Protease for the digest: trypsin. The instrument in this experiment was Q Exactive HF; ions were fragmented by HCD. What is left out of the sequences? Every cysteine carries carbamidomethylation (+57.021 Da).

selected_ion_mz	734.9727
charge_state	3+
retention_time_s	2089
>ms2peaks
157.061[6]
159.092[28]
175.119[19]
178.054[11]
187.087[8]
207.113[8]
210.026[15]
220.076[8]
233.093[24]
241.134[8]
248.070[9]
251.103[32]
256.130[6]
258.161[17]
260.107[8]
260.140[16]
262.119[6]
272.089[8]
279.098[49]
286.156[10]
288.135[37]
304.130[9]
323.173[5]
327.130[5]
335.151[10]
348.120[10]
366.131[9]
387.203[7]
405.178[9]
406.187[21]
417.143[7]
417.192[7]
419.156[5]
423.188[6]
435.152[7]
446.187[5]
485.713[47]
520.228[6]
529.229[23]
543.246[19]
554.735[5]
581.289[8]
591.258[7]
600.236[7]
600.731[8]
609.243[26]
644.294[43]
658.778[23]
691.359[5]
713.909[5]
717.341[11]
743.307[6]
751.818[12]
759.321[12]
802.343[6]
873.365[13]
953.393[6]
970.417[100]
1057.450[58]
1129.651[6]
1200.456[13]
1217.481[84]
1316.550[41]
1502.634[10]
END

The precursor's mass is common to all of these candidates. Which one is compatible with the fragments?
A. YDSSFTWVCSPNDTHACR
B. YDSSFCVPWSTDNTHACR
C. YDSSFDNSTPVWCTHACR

Choose A, YDSSFTWVCSPNDTHACR. Series b and y, matched ions: 21 for A, 10 for B and 9 for C.

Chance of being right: 0.99
Ions assigned: y1 = 175.119, y2 = 335.151, y3 = 406.187, y4 = 543.246, y5 = 644.294, y6 = 759.321, y7 = 873.365, y8 = 970.417, y8(2+) = 485.713, y9 = 1057.450, y9(2+) = 529.229, y10 = 1217.481, y10(2+) = 609.243, y11 = 1316.550, y11(2+) = 658.778, y12 = 1502.634, y12(2+) = 751.818, y13(2+) = 802.343, b2 = 279.098, b3 = 366.131, b5 = 600.236, y8-NH3 = 953.393, y9-H2O(2+) = 520.228, y10-NH3 = 1200.456, y10-NH3(2+) = 600.731, y12-NH3(2+) = 743.307, b3-H2O = 348.120, b4-H2O = 435.152, a2 = 251.103, CS-CO internal = 220.076, CS internal = 248.070, WV-CO internal = 258.161, VC internal = 260.107, TW-CO internal = 260.140, WV internal = 286.156, TW internal = 288.135, PND internal = 327.130, TWV internal = 387.203, SSFT internal = 423.188, WVC internal = 446.187, imm. W = 159.092